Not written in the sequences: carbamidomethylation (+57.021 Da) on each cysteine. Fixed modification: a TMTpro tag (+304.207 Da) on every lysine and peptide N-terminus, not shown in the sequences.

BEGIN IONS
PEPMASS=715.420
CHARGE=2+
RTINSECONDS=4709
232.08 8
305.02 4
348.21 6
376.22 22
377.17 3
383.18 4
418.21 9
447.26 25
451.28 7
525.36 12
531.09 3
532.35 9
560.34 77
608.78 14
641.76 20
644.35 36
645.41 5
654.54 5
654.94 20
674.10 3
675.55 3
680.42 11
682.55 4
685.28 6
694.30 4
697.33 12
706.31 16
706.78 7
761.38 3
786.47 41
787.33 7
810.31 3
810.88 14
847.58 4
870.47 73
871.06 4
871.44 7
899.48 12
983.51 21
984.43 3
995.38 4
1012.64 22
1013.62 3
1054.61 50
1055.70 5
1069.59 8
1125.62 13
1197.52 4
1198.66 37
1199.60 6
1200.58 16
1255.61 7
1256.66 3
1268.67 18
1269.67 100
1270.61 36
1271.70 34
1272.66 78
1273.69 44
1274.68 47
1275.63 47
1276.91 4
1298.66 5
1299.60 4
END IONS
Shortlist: {"AALPELLGEGR": 0.99}
Modified residues: only the fixed ones; Monoisotopic mass: 1428.8261 Da; Protein match: protein-serine/threonine phosphatase (KY5_5165c, A0A291QFE6); Measured neutral mass: 1428.825 Da; Order taken from the database: P4-E5
Peak annotations:
y2+ 232.08
a1+ 348.21
b1+ 376.22
b1+ isotope 377.17
y4+ 418.21
b2+ 447.26
a3+ 532.35
b3+ 560.34
y6+ 644.35
y6+ isotope 645.41
prec-H2O++ 706.31
b5+ 786.47
b5+ isotope 787.33
y8+ 870.47
b6+ 899.48
y9+ 983.51
y9+ isotope 984.43
b7+ 1012.64
b7+ isotope 1013.62
y10+ 1054.61
y10+ isotope 1055.70
b8+ 1069.59
b9+ 1198.66
b9+ isotope 1199.60
b10+ 1255.61
b10+ isotope 1256.66

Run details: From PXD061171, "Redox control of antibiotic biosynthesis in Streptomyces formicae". Taxonomy: Streptomyces formicae. Experimental condition: material: whole-cell biomass; medium: SFM agar; time: 5 days growth. The enzyme used for digestion was trypsin. For these measurements the instrument was Orbitrap Eclipse and fragmentation was done by CID. MS2 resolution: low (0.5 m/z tolerance).